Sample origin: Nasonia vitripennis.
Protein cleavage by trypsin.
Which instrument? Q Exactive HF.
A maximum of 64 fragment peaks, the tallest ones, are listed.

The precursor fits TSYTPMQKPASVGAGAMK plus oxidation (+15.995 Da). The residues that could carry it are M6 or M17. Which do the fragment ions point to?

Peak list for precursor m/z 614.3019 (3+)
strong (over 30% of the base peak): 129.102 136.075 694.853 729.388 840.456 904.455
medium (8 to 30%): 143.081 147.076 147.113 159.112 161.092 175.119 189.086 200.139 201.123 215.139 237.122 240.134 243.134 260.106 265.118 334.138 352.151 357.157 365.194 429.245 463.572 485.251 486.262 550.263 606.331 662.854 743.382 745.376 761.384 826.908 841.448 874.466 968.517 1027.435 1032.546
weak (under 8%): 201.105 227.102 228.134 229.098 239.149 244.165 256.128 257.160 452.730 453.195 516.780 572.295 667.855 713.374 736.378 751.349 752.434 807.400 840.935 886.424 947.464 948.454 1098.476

With the modification at M17, the peptide reads TSYTPMQKPASVGAGAM[Oxidation]K. Ion evidence (y(6) at 550.263, y(10) at 904.455 and y(11) at 1032.546) fits M17, not M6.

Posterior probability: 99%
Fragment ions: 129.102 y(1)-H2O, 136.075 Imm-Y, 147.113 y(1), 161.092 a(2), 189.086 b(2), 201.105 int PM-CO, 228.134 int VGA, 229.098 int PM, 237.122 int YT-CO, 256.128 int PAS, 257.160 int QK, 260.106 int MQ, 265.118 int YT, 334.138 b(3)-H2O, 352.151 b(3), 357.157 int PMQ, 429.245 y(5)-CH4SO, 452.730 y(10)²⁺, 453.195 b(4), 485.251 int PMQK, 486.262 y(6)-CH4SO, 516.780 y(11)²⁺, 550.263 y(6), 572.295 y(12)-NH3²⁺, 662.854 y(14)-CH4SO²⁺, 694.853 y(14)²⁺, 713.374 y(15)-CH4SO²⁺, 745.376 y(15)²⁺, 807.400 y(9), 826.908 y(16)²⁺, 840.456 y(10)-CH4SO, 904.455 y(10), 1032.546 y(11)